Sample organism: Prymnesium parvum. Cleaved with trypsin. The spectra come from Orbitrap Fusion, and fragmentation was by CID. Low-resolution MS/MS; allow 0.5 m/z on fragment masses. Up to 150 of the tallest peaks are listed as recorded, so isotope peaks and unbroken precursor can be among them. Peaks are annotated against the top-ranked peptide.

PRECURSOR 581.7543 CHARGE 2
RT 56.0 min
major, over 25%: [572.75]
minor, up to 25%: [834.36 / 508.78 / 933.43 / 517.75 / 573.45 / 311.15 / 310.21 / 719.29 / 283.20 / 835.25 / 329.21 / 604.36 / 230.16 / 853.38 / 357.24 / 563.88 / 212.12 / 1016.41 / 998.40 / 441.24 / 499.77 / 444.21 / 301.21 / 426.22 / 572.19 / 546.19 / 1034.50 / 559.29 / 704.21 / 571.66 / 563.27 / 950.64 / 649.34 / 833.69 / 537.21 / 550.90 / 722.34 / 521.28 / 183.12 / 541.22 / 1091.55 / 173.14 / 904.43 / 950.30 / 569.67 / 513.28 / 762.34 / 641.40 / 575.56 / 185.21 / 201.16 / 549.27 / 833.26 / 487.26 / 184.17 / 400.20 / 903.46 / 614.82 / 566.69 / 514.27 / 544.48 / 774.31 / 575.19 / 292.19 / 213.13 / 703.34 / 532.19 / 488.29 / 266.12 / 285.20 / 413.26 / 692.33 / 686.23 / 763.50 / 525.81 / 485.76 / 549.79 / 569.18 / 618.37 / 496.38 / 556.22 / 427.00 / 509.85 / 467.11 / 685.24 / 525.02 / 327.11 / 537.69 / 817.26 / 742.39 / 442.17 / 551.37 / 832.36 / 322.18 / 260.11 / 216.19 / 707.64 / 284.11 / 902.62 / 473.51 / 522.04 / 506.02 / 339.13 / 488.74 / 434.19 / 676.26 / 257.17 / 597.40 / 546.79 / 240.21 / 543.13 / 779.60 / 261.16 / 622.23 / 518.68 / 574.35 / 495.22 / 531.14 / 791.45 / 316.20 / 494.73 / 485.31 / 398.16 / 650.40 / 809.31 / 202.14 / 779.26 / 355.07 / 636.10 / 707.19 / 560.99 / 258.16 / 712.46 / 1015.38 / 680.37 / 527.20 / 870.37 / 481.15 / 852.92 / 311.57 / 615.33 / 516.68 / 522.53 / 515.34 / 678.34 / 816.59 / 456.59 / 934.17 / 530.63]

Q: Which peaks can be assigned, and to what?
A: y2 +YK = 310.21; y4 +YM = 604.36; y5 +D = 719.29; y6 +D = 834.36; y7 +V = 933.43; y8++ +T = 517.75; b4 = 329.21; y8-H2O++ = 508.78; b4-H2O = 311.15; p-H2O++ = 572.75; y6 13C = 835.25

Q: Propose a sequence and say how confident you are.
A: AGTVDDYMYK [99%]

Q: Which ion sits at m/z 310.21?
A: The peak at m/z 310.21 is assigned to y2, which represents the last 2 residues (YK), charge 1+.

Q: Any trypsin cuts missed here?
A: Zero missed sites.

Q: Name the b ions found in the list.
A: b4.